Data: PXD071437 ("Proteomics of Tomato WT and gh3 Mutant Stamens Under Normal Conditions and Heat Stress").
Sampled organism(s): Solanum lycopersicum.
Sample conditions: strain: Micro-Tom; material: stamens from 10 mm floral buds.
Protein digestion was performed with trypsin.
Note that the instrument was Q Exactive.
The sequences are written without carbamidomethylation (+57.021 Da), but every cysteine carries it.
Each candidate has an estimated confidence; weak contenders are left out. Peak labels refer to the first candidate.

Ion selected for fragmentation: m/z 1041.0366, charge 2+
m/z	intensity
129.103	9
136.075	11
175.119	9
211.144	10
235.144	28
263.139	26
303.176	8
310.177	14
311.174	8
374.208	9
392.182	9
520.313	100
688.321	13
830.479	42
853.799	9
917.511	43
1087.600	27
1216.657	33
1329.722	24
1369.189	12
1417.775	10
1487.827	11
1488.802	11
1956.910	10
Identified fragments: y4+ = 520.313, y8+ = 917.511, y7+ = 830.479, y11+ = 1216.657, a2+ = 235.144, b2+ = 263.139, y2+ = 310.177, imm Y = 136.075, int. PL = 211.144, b3+ = 392.182, int. PLY = 374.208, y1-H2O+ = 129.103, int. PNV = 311.174
Top candidate: YVEMAASLEGLSPNVPLYK
Probability: 0.99
Intensity explained: 71%; Cleavages seen: 7 of 18; Protein's organism: Solanum lycopersicum; Precursor neutral mass: 2080.059 Da; Order taken from the database: Y1-V2, M4-L8, E9-L11, P13-V15, P16-L17, Y18-K19